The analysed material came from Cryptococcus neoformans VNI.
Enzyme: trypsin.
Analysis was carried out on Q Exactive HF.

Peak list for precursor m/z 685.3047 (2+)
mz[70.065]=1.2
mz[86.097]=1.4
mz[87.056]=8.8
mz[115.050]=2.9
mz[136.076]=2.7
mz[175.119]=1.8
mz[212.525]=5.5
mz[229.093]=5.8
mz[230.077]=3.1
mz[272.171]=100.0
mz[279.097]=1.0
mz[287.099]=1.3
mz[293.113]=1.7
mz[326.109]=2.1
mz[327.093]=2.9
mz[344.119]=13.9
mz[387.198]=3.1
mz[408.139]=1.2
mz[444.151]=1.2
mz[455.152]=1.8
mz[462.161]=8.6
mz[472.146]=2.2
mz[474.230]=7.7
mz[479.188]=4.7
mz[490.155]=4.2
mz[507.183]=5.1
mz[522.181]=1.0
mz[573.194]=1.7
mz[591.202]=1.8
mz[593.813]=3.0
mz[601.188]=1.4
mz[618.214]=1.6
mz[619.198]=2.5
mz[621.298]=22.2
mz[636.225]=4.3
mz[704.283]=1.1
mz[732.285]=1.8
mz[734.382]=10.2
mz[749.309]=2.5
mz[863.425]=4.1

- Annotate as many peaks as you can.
  175.119 y(1) +R
272.171 y(2) +P
387.198 y(3) +D
474.230 y(4) +S
621.298 y(5) +F
734.382 y(6) +I
863.425 y(7) +E
115.050 b(2) +GG
229.093 b(3) +N
344.119 b(4) +D
507.183 b(5) +Y
636.225 b(6) +E
749.309 b(7) +I
326.109 b(4)-H2O
327.093 b(4)-NH3
490.155 b(5)-NH3
618.214 b(6)-H2O
619.198 b(6)-NH3
732.285 b(7)-NH3
87.056 a(2)
479.188 a(5)
230.077 internal ND
279.097 internal DY
287.099 internal GND
293.113 internal YE
408.139 internal DYE
522.181 internal NDYE
70.065 P immonium
86.097 L/I immonium
136.076 Y immonium

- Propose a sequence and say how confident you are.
  #1 GGNDYEIFSDPR: 99%

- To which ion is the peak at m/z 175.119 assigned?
  The signal at m/z 175.119 is annotated y(1): the last residue (R), charge 1+.

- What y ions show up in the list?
  y1, y2, y3, y4, y5, y6 and y7.

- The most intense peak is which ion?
  mz=272.171; ion=y(2); description=the last 2 residues (PR), charge 1+

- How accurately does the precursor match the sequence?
  We calculate m/z 685.3046, so the error is +0.2 ppm.